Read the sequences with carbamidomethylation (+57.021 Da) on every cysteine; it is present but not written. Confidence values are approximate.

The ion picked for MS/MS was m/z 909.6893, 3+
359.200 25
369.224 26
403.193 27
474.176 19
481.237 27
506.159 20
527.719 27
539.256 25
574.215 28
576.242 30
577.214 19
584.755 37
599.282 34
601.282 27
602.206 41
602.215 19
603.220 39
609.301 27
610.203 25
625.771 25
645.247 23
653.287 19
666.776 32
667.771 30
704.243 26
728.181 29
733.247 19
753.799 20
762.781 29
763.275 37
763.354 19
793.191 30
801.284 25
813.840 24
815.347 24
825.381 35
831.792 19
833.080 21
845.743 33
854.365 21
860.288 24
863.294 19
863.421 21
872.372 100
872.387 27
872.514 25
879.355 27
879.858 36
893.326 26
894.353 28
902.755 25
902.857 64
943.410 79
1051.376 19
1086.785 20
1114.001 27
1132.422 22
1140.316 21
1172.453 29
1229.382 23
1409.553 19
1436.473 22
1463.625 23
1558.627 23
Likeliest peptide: AGEQQLS(+79.97)EPEDMEMEAGDTDDPPR
Chance of being right: 90%
Alternatives: none close
Modifications: phosphorylation on S7
Molecular formula: C105H164N29O50PS2
Theoretical neutral mass: 2726.0361 Da
Order not shown by the fragments: A1-E8, P9-M12, E13-E15, D18-T19, P22-R24
What each peak is: 369.224 [y3] | 527.719 [y10-H2O 2+] | 599.282 [y5] | 602.215 [internal PEDME] | 609.301 [b6-H2O] | 666.776 [y12 2+] | 733.247 [internal PEDMEM] | 815.347 [y7] | 825.381 [b8-H3PO4] | 854.365 [y8-H2O] | 872.372 [y8] | 894.353 [y16-NH3 2+] | 902.857 [y16 2+] | 943.410 [y9] | 1132.422 [b10-NH3]

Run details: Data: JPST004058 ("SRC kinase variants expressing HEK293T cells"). Species: Homo sapiens. Recorded for this sample: strain: HEK293T; material: cell lysate; extract: TiO2 phosphopeptide enrichment. Proteolysis was carried out with trypsin.